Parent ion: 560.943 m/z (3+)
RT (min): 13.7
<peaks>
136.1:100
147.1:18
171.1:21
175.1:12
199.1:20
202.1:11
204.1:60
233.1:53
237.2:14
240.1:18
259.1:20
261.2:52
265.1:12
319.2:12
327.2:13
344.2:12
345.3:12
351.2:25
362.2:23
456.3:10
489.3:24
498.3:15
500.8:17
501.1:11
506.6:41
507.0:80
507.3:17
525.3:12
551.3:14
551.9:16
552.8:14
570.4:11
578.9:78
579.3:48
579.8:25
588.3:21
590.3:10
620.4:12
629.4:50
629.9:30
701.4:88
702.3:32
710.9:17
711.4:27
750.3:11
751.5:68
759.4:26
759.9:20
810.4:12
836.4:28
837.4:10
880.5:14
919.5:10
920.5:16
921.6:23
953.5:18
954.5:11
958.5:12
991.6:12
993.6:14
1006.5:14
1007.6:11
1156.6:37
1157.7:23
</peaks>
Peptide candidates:
* YPYTPTEKPDGLDGK (almost certain, 99%)
Chemical formula: C76H113N17O26
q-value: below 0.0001
Protein match: TPR repeat-containing protein (Nmar_0986, A9A3F0)
Matched peaks: 136.1 [immonium Y], 147.1 [y1], 204.1 [y2], 233.1 [a2], 261.2 [b2], 319.2 [y3], 351.2 [y7²⁺], 489.3 [y5], 507.0 [y14³⁺], 525.3 [b4], 578.9 [y11²⁺], 629.4 [y12²⁺], 701.4 [y7], 702.3 [y7 isotope], 710.9 [y13²⁺], 958.5 [y9], 1156.6 [y11], 1157.7 [y11 isotope]

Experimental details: Sampled organism(s): Nitrosopumilus maritimus SCM1. The study asks how growth temperature and iron availability interact to shape iron requirements and iron use efficiency in the marine ammonia-oxidizing archaeon Nitrosopumilus maritimus SCM1. Cultures were grown at 23, 27 and 32 °C under low-iron (250 nM) and high-iron (1.25 µM) conditions, and whole-cell proteomes were compared. The digestion used trypsin. Run on Orbitrap Fusion. Fragments were measured at unit resolution, so match them within 0.5 m/z.